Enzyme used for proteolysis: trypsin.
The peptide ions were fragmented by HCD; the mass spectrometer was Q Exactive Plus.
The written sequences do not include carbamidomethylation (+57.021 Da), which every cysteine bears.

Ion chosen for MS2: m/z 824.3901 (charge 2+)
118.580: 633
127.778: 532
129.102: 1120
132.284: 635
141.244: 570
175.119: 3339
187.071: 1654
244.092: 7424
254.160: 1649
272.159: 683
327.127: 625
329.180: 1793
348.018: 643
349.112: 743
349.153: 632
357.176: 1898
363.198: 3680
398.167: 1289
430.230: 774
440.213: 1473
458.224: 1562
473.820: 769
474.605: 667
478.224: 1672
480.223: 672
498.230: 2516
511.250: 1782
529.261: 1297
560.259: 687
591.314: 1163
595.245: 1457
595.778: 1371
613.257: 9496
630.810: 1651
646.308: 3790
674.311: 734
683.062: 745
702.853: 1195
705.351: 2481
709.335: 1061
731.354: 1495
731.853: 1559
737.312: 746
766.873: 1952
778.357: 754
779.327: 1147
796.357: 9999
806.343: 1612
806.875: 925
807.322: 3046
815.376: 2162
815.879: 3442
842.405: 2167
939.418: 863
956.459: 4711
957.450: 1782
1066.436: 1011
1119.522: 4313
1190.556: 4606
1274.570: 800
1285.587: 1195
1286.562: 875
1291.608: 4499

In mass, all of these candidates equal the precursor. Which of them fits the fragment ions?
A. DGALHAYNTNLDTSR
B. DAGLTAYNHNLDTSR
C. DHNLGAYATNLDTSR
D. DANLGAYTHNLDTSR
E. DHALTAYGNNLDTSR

B (DAGLTAYNHNLDTSR). b and y ion matches: 12 for A, 22 for B, 8 for C, 10 for D and 7 for E.

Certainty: 0.99
Fragment annotation: y1 = 175.119, b2 = 187.071, b3 = 244.092, internal-GLT = 272.159, a4 = 329.180, internal-AYN = 349.153, b4 = 357.176, y3 = 363.198, a5 = 430.230, b5-H2O = 440.213, b5 = 458.224, y4 = 478.224, internal-HNLD = 480.223, b6-H2O = 511.250, b6 = 529.261, y9++ = 560.259, y5 = 591.314, y10++ = 595.778, y11++ = 646.308, b7-H2O = 674.311, y12++ = 702.853, y6 = 705.351, y13++ = 731.354, y13++ iso1 = 731.853, y14++ = 766.873, prec-H2O++ = 815.376, prec-NH3++ = 815.879, y7 = 842.405, y8-NH3 = 939.418, y8 = 956.459, y9 = 1119.522, y10 = 1190.556, y11-NH3 = 1274.570, b12 = 1285.587, y11 = 1291.608